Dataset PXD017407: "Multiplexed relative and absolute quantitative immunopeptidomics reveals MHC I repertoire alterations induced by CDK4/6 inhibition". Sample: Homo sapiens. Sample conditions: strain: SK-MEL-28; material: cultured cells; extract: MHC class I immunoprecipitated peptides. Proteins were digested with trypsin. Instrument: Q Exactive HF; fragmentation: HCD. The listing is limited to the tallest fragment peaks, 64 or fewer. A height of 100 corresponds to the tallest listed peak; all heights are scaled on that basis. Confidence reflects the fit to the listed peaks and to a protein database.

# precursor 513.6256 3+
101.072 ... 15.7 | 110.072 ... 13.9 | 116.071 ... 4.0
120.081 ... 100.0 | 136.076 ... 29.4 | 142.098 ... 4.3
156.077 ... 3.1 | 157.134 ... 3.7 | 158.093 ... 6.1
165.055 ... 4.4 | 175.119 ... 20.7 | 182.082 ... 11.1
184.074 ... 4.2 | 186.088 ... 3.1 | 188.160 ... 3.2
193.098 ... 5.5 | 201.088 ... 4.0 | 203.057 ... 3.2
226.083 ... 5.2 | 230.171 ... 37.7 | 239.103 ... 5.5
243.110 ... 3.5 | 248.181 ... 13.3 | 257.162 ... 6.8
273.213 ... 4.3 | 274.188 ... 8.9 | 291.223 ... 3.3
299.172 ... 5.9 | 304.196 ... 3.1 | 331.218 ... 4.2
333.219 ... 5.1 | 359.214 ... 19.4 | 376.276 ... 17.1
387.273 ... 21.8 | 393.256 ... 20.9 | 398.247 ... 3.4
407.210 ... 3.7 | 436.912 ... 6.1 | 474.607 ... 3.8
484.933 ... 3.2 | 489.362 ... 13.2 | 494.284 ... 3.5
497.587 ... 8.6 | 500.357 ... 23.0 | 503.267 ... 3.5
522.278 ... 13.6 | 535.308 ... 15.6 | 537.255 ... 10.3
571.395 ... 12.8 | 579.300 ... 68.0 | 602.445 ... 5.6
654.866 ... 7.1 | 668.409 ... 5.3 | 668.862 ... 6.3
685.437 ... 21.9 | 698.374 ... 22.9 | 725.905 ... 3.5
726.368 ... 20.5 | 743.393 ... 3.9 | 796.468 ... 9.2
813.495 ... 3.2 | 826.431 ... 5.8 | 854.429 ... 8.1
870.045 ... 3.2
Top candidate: [TMT6plex]-EYGFQNALIVR - very high, 99%
Mods: a TMT 6/10/11-plex tag on the N-terminus; Chemical formula: C68[13C]4H112N17[15N]O19; Monoisotopic mass: 1537.8456 Da; Error: +6.1 ppm; Intensity explained: 67%; Source protein: Albumin (ALB, P02769); Species: Bos taurus; Observed mass: 1537.855 Da
Peak identities: 175.119 (y1), 274.188 (y2), 387.273 (y3), 500.357 (y4), 571.395 (y5), 685.437 (y6), 813.495 (y7), 359.214 (b1), 522.278 (b2), 579.300 (b3), 726.368 (b4), 854.429 (b5), 158.093 (y1-NH3), 257.162 (y2-NH3), 668.409 (y6-NH3), 796.468 (y7-NH3), 331.218 (a1), 494.284 (a2), 698.374 (a4), 826.431 (a5), 186.088 (internal NA), 243.110 (internal QN), 299.172 (internal NAL), 101.072 (immonium Q), 120.081 (immonium F), 136.076 (immonium Y), 230.171 (intact tag)